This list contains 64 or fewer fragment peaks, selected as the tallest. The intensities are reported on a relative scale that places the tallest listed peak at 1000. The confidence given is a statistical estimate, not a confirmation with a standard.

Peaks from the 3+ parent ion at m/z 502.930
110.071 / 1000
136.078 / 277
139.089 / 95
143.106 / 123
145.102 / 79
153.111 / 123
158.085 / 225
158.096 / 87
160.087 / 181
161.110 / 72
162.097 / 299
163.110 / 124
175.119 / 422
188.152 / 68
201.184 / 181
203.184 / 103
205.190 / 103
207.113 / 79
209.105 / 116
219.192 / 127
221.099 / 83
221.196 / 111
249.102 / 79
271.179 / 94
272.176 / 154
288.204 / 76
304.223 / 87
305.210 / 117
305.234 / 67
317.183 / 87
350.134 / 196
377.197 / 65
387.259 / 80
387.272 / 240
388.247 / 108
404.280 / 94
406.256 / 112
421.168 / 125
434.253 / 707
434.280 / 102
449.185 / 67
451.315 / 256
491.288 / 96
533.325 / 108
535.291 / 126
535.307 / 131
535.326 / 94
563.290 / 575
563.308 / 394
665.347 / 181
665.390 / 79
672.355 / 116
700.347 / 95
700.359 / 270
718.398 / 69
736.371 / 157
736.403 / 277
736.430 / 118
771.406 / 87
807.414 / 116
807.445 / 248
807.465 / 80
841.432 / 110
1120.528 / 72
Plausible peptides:
1) [iTRAQ8plex]-EEHAAYDVLR (0.99)
Chemical formula: C59[13C]7H103N18[15N]O21
Share of listed intensity explained: 49%
Bonds covered: 7 of 9
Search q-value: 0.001
Protein match: C2H2-type domain-containing protein (IKZF1, A0ABI7X3Z6)
Location: 443-452
Protein's organism: Felis catus
Observed mass: 1505.768 Da
Residues the ladder does not order: A5-D7
Peaks accounted for:
110.071 → imm. H
136.078 → imm. Y
175.119 → y1
209.105 → int(HA)
271.179 → y2-NH3
288.204 → y2
350.134 → int(AYD)
377.197 → b4-H2O++
387.272 → y3
406.256 → a1
434.253 → b1
535.307 → a2
563.290 → b2
672.355 → a3
700.359 → b3
718.398 → y6-H2O
736.403 → y6
771.406 → b4
807.445 → y7
1120.528 → b7

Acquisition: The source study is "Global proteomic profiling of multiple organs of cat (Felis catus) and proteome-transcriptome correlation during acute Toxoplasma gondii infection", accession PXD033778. Species: Felis catus. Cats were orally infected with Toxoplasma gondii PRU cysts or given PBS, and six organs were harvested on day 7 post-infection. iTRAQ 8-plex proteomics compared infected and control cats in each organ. Conditions of this sample: time: 7 days post-infection. Digestion enzyme: trypsin. Which instrument? TripleTOF 5600.